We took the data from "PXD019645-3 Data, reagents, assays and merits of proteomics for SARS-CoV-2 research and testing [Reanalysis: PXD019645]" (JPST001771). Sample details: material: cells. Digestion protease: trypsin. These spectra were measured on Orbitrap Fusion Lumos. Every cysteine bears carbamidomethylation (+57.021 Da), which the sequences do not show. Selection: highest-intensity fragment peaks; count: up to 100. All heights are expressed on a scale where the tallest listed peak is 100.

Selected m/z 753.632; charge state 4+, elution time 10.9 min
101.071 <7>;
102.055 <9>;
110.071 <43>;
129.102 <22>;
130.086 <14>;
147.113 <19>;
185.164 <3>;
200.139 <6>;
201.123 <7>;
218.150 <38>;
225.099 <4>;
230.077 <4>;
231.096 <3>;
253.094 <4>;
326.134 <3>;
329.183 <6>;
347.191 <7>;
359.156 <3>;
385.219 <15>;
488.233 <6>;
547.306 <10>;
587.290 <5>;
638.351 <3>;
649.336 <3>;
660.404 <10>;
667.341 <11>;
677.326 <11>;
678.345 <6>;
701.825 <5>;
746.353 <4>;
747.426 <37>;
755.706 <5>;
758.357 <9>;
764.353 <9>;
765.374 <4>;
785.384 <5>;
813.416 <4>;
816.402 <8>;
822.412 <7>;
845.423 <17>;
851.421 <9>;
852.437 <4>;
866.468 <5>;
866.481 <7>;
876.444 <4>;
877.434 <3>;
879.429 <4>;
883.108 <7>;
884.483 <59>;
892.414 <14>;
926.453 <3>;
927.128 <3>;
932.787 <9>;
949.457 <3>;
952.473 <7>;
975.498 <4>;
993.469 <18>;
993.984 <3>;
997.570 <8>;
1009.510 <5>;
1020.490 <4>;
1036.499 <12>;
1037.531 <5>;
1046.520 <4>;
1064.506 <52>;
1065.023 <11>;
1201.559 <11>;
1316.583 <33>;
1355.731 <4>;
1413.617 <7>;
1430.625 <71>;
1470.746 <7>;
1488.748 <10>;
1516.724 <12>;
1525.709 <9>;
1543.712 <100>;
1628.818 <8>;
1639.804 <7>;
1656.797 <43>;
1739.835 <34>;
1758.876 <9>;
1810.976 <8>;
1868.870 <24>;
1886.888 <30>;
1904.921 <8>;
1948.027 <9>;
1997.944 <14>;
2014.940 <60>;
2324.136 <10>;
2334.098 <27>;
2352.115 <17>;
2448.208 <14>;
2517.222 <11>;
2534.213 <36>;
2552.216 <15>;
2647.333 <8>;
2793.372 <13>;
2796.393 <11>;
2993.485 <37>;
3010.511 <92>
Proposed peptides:
1. RLDYESQTAHDNLLTEQIHSLSIEAK, probability 99%
Mods: none
Molecular formula: C129H207N37O46
Share of listed intensity explained: 74%
Cleavages seen: 23 of 25
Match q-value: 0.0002
Neutral mass: 3010.499 Da
Order not shown by the fragments: L2-D3, Y4-E5
Peak assignments: 147.113 -> y1 | 218.150 -> y2 | 347.191 -> y3 | 547.306 -> y5 | 660.404 -> y6 | 747.426 -> y7 | 884.483 -> y8 | 997.570 -> y9 | 1355.731 -> y12 | 1810.976 -> y16 | 1948.027 -> y17 | 876.444 -> y23(3+) | 952.473 -> y25(3+) | 385.219 -> b3 | 677.326 -> b5 | 764.353 -> b6 | 892.414 -> b7 | 993.469 -> b8 | 1064.506 -> b9 | 1201.559 -> b10 | 1316.583 -> b11 | 1430.625 -> b12 | 1543.712 -> b13 | 1656.797 -> b14 | 879.429 -> b15(2+) | 1886.888 -> b16 | 2014.940 -> b17 | 755.706 -> b19(3+) | 2352.115 -> b20 | 822.412 -> b21(3+) | 2552.216 -> b22 | 851.421 -> b22(3+) | 129.102 -> y1-18 | 130.086 -> y1-17 | 200.139 -> y2-18 | 201.123 -> y2-17 | 329.183 -> y3-18 | 866.468 -> y8-18 | 746.353 -> b6-18 | 488.233 -> b8-18(2+) | 1413.617 -> b12-17 | 1525.709 -> b13-18 | 1739.835 -> b15-18 | 1868.870 -> b16-18 | 1997.944 -> b17-17 | 2334.098 -> b20-18 | 2448.208 -> b21-17 | 2534.213 -> b22-18 | 2647.333 -> b23-18 | 1036.499 -> a9 | 2324.136 -> a20 | 225.099 -> int HS | 230.077 -> int DN | 231.096 -> int TE | 253.094 -> int HD | 359.156 -> int TEQ | 101.071 -> imm Q | 102.055 -> imm E | 110.071 -> imm H